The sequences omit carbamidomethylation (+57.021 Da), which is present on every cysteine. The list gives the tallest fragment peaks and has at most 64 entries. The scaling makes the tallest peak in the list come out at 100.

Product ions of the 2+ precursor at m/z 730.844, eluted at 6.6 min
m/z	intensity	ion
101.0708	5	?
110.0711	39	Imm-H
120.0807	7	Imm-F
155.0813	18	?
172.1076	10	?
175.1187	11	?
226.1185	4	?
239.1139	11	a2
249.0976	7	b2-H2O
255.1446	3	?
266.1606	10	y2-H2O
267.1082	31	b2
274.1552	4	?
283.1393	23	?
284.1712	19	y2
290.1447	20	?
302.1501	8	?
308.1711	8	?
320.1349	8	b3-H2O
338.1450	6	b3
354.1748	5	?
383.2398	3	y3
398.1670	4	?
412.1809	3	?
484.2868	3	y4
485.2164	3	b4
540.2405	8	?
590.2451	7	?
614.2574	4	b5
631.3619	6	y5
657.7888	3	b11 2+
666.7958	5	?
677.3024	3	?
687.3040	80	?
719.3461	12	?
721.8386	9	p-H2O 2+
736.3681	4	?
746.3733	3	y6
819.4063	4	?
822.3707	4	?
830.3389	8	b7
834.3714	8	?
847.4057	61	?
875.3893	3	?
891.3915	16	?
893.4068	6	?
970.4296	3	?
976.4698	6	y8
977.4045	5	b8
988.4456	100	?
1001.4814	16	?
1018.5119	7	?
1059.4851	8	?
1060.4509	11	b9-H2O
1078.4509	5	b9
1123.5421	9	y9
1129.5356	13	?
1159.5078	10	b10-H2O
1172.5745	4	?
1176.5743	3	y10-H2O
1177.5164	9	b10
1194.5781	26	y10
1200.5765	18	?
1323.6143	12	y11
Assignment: HEAFETDFTVHK
Match probability: 99%
Modifications: none; Matched intensity: 35%; Bond coverage: 11 of 11

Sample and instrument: The digesting enzyme was trypsin. The experiment used Orbitrap Fusion Lumos as its mass spectrometer.